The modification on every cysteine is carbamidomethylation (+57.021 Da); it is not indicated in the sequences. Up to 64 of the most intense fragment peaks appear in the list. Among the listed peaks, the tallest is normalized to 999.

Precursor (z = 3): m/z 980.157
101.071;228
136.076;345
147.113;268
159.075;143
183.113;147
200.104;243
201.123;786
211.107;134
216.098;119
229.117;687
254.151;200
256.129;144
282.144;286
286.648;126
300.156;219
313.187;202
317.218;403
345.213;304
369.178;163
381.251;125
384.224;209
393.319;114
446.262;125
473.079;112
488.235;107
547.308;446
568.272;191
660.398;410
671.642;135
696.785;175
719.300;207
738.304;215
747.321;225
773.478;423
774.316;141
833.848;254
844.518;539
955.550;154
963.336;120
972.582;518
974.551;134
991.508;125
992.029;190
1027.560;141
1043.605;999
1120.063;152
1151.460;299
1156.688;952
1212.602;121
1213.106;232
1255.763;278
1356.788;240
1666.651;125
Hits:
1) EVASQANDAAGDGTTTATVLAQAIITEGLK plus a sodium ion in place of a proton (+21.982 Da), site not determined	very likely
Source protein: Chaperonin GroEL (groL, A0ABD4KMS5)
Protein positions: 76-105
Taxon: Vibrio anguillarum
Observed mass: 2937.449 Da
Assigned peaks: 101.07 -> immonium Q, 147.11 -> y1+, 159.08 -> int(AS), 200.10 -> int(QA), 201.12 -> a2+, 211.11 -> b2-H2O+, 216.10 -> int(SQ), 229.12 -> b2+, 282.14 -> b3-H2O+, 300.16 -> b3+, 313.19 -> int(LAQ), 317.22 -> y3+, 369.18 -> b4-H2O+, 384.22 -> int(LAQA), 446.26 -> y4+, 547.31 -> y5+, 568.27 -> b6-H2O+, 660.40 -> y6+, 773.48 -> y7+, 844.52 -> y8+, 955.55 -> y9-NH3+, 972.58 -> y9+, 991.51 -> y20++, 1043.61 -> y10+, 1120.06 -> y23++, 1151.46 -> b12+, 1156.69 -> y11+, 1212.60 -> y25++, 1213.11 -> y25++ isotope, 1255.76 -> y12+, 1356.79 -> y13+, 1666.65 -> b18-NH3+

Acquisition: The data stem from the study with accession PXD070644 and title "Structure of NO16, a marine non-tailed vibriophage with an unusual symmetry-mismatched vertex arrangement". The study's record names Vibrio anguillarum and Elsinorevirus NO16. The study solves the cryo-EM structure of the non-tailed marine vibriophage NO16 and uses proteomics to identify the proteins in the virion. One run is the whole purified virion preparation. The other is a 60 kDa SDS-PAGE band excised to identify contaminants of the purification. Conditions of this sample: material: SDS-PAGE gel band (60 kDa) of purified phage preparation; extract: in-gel trypsin digestion. Digest: trypsin. The instrument in this experiment was Orbitrap Exploris 240; ions were fragmented by HCD.